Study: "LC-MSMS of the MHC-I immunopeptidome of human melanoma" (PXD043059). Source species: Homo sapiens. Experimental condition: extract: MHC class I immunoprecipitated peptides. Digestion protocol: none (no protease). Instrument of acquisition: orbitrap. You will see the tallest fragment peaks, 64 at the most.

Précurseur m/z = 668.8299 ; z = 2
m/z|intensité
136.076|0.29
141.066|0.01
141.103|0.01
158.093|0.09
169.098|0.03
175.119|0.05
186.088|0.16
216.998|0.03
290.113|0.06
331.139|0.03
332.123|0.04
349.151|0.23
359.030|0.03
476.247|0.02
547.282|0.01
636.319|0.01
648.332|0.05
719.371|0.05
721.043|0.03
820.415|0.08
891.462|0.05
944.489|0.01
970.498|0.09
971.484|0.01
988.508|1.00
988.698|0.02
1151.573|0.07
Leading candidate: NAYPATATAATER, secure, 99%
Modifications: none
Error: +2.5 ppm
Explained intensity: 92%
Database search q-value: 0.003
Protein: AT-rich interactive domain-containing protein 1A (ARID1A, O14497)
Protein's organism: Homo sapiens
Precursor neutral mass: 1335.645 Da
Fragment ions: imm. Y at 136.08, int PA-CO at 141.10, a2+ at 158.09, int PA at 169.10, y1+ at 175.12, b2+ at 186.09, b3-H2O+ at 331.14, b3-NH3+ at 332.12, b3+ at 349.15, y4+ at 476.25, y5+ at 547.28, y6+ at 648.33, y7+ at 719.37, y8+ at 820.42, y9+ at 891.46, y10-H2O+ at 970.50, y10-NH3+ at 971.48, y10+ at 988.51, y11+ at 1151.57